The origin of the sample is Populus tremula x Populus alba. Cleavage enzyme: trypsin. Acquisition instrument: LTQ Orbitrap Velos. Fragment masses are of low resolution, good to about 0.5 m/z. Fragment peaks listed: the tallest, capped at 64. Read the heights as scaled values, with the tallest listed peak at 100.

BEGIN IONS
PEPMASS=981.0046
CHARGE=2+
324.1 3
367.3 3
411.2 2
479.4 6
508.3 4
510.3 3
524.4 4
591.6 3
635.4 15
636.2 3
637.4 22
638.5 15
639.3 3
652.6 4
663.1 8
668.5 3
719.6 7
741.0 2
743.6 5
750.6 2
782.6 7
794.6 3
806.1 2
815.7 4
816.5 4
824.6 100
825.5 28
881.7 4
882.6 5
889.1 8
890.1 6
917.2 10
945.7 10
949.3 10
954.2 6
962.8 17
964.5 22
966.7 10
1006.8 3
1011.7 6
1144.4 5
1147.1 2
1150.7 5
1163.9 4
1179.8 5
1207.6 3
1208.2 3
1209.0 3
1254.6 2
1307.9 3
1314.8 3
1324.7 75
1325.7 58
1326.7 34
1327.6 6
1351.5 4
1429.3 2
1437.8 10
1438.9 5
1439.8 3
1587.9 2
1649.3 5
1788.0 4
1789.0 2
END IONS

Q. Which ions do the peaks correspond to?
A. 635.4 y5 | 782.6 y6 +F | 1324.7 y11 | 1437.8 y12 +L | 719.6 y12^2+ | 824.6 y14^2+ +PI | 889.1 y15^2+ +E | 945.7 y16^2+ +L | 411.2 b4 | 524.4 b5 +I | 637.4 b6 +L | 1179.8 b11 | 1325.7 y11 iso1 | 1438.9 y12 iso1

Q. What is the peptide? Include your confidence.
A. ALEPILPSENDFPYTVR (confidence 99%)

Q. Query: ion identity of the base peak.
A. m/z 824.6: y14^2+, the last 14 residues (PILPSENDFPYTVR), charge 2+.